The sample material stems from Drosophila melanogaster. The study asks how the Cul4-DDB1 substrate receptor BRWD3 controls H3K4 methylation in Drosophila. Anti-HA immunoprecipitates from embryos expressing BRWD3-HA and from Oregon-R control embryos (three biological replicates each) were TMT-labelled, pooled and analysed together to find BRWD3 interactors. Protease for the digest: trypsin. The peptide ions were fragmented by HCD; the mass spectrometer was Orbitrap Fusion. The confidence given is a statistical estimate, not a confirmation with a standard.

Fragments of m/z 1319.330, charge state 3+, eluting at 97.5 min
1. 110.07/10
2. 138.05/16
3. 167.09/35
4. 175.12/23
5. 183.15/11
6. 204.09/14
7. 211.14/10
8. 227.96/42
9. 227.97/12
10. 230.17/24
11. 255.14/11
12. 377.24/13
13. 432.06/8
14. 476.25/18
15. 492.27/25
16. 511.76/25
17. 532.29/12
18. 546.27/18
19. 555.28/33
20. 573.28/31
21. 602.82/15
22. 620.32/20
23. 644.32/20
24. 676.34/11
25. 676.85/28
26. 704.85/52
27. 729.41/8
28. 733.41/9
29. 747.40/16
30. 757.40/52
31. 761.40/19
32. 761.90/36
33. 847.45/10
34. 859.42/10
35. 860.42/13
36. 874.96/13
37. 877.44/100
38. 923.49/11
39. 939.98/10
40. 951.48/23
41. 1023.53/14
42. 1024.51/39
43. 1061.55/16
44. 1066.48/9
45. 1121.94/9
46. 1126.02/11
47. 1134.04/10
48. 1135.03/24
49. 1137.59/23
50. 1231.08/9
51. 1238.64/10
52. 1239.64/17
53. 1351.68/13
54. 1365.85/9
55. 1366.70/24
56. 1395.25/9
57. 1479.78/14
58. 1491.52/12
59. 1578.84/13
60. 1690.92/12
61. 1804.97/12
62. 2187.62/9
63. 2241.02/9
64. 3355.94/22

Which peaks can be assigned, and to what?
y1 175.12 | y9 877.44 | y10 1024.51 | y11 1137.59 | y12 1238.64 | y13 1366.70 | y14 1479.78 | b3 573.28 | b4 644.32 | b5 757.40 | b6 951.48 | b6++ 476.25 | b7++ 511.76 | b8++ 555.28 | b10 1351.68 | b10++ 676.34 | b11++ 704.85 | b12++ 761.40 | b14++ 874.96 | b18++ 1134.04 | y9-H2O 859.42 | y9-NH3 860.42 | b8-H2O++ 546.27 | b9-H2O++ 602.82 | a5 729.41 | a6 923.49 | PL-CO internal 183.15 | PL internal 211.14 | imm H 110.07 | intact tag 230.17

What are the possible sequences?
[TMT6plex]-NNDALH[Carbamidomethyl]ASLEGLVQEC[Carbamidomethyl]DNPLLQTLFPSGSSTSVR 0.90

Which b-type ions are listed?
b3, b4, b5, b6, b7, b8, b10, b11, b12, b14 and b18.

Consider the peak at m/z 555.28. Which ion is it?
What appears at m/z 555.28 is b8++, namely the first 8 residues (NNDALHAS), charge 2+.